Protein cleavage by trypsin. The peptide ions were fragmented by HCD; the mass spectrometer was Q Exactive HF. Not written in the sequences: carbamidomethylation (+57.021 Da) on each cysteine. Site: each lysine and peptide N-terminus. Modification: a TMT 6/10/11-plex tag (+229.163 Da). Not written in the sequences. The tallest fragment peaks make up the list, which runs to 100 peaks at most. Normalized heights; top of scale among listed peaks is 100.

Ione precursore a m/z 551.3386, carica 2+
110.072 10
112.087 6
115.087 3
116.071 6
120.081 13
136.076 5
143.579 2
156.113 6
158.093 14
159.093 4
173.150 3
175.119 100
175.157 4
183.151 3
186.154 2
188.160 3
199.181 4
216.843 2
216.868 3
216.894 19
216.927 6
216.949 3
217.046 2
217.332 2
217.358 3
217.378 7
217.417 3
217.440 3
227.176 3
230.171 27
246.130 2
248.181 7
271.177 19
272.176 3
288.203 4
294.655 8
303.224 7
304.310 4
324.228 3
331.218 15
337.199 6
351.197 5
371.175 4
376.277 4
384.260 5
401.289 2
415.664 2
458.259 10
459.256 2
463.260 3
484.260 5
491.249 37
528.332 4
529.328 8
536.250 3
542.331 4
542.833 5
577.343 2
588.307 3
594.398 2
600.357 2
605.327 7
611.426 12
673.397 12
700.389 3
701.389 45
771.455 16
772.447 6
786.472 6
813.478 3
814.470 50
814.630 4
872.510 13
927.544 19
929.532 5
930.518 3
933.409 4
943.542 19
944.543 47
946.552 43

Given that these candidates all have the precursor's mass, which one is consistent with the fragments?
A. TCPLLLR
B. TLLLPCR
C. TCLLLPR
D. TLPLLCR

TCPLLLR, candidate A. Compare the matched b and y ions: 11 for A, 4 for B, 7 for C and 4 for D.

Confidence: 0.99
Explained peaks: imm(R-NH3) at 112.087, y(1)-NH3 at 158.093, y(1) at 175.119, int. LL-CO at 199.181, int. LL at 227.176, cleaved tag at 230.171, y(2)-NH3 at 271.177, y(2) at 288.203, a(1) at 303.224, int. PLL at 324.228, b(1) at 331.218, int. CPL at 371.175, y(3)-NH3 at 384.260, y(3) at 401.289, a(2) at 463.260, int. CPLL at 484.260, b(2) at 491.249, prec-H2O++ at 542.331, prec-H2O++ isotope at 542.833, b(3) at 588.307, y(5)-NH3 at 594.398, y(5) at 611.426, b(4) at 701.389, y(6) at 771.455, a(5) at 786.472, b(5) at 814.470, b(6) at 927.544